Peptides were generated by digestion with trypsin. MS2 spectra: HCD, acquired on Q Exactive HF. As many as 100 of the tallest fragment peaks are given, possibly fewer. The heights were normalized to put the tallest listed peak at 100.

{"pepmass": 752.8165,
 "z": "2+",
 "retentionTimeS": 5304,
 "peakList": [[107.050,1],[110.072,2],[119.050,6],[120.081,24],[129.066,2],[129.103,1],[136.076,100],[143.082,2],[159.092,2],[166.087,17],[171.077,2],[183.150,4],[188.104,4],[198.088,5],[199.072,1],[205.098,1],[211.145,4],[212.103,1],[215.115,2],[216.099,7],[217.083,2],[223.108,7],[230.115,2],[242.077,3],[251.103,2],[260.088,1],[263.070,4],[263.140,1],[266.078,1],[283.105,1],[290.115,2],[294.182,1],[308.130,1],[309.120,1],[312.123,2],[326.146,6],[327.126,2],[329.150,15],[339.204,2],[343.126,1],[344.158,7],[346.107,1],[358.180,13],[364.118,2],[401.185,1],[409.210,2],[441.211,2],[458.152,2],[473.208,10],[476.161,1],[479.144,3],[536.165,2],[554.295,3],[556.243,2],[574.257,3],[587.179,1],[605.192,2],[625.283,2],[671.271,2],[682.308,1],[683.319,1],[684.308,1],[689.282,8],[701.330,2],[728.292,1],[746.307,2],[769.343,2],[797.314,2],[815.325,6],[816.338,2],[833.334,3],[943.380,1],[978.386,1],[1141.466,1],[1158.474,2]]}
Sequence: NTQPIM[+15.9949]DTDGSYF
How sure: 0.99
Runners-up: none in contention
Mods: oxidation on M6
Calculated mass: 1503.6188 Da
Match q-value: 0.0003
Measured neutral mass: 1503.618 Da
Peaks accounted for: {"136.076": "imm. Y", "120.081": "imm. F", "166.087": "y1", "329.150": "y2", "358.180": "PIM[+15.9949] internal", "473.208": "y4", "689.282": "y6", "344.158": "b3", "216.099": "b2", "223.108": "SY-CO internal", "326.146": "b3-H2O", "198.088": "b2-H2O", "183.150": "PI-CO internal", "188.104": "a2", "263.070": "M[+15.9949]D internal", "211.145": "PI internal", "574.257": "PIM[+15.9949]DT internal", "479.144": "M[+15.9949]DTD internal", "554.295": "b5", "242.077": "DGS-H2O internal", "251.103": "SY internal", "217.083": "DT internal", "671.271": "y6-H2O", "701.330": "b6", "364.118": "M[+15.9949]DT internal", "1158.474": "b11-H2O", "441.211": "b4", "230.115": "TQ internal", "339.204": "QPI internal", "260.088": "DGS internal", "199.072": "b2-NH3", "684.308": "b6-NH3", "683.319": "b6-H2O", "346.107": "M[+15.9949]DT-H2O internal", "212.103": "TQ-H2O internal"}